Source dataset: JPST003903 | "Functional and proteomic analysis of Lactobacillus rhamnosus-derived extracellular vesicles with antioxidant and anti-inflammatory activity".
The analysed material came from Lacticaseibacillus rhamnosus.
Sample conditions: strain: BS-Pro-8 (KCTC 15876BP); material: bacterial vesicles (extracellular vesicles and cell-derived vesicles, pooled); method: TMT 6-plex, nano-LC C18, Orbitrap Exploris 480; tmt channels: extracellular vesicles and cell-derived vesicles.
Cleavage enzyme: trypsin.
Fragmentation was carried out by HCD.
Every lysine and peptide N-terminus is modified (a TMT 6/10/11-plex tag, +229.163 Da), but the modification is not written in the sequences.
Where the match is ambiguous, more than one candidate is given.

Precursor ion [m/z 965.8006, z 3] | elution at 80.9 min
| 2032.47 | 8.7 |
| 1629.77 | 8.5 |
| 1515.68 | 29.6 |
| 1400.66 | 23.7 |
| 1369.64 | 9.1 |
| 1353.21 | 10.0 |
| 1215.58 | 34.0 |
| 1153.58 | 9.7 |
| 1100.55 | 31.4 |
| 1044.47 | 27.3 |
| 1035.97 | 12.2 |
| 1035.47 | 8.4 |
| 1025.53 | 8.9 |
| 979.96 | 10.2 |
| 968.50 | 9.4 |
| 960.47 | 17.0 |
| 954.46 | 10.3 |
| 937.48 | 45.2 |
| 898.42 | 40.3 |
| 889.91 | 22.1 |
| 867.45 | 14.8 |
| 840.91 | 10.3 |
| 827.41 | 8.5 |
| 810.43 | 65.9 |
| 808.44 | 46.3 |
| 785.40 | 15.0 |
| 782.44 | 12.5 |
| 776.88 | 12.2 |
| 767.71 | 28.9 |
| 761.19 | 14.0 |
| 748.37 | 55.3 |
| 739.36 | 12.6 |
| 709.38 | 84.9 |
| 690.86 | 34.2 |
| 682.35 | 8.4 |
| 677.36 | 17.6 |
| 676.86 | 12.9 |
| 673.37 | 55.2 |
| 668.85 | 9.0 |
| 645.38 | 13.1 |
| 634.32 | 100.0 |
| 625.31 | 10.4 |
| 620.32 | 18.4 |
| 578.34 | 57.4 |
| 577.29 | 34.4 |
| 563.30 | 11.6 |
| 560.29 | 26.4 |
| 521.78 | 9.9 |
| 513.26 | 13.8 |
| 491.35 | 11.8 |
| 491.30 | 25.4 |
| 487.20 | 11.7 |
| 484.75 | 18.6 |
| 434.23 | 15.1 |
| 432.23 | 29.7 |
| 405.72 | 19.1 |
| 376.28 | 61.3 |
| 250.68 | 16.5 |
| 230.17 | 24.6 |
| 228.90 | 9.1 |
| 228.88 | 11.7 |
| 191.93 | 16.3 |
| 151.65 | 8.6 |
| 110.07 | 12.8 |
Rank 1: SDQLHGTGQNIDGQDYEVMSDK (99%)
Modifications: only the fixed ones
Share of listed intensity explained: 80%
Bonds covered: 20 of 21
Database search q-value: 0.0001
Protein: Wzr (wzr, Q58Z14)
Residues: 260-281
Observed mass: 2894.380 Da
Peak assignments: 376.28 y1 | 491.30 y2 | 578.34 y3 | 709.38 y4 | 808.44 y5 | 937.48 y6 | 1100.55 y7 | 1215.58 y8 | 1400.66 y10 | 1515.68 y11 | 432.23 b2 | 560.29 b3 | 673.37 b4 | 810.43 b5 | 405.72 b5 2+ | 867.45 b6 | 434.23 b6 2+ | 968.50 b7 | 484.75 b7 2+ | 1025.53 b8 | 513.26 b8 2+ | 1153.58 b9 | 577.29 b9 2+ | 634.32 b10 2+ | 690.86 b11 2+ | 748.37 b12 2+ | 776.88 b13 2+ | 840.91 b14 2+ | 898.42 b15 2+ | 979.96 b16 2+ | 1044.47 b17 2+ | 625.31 b10-H2O 2+ | 739.36 b12-H2O 2+ | 889.91 b15-NH3 2+ | 1035.47 b17-H2O 2+ | 1035.97 b17-NH3 2+ | 645.38 a4 | 782.44 a5 | 110.07 immonium H | 230.17 intact tag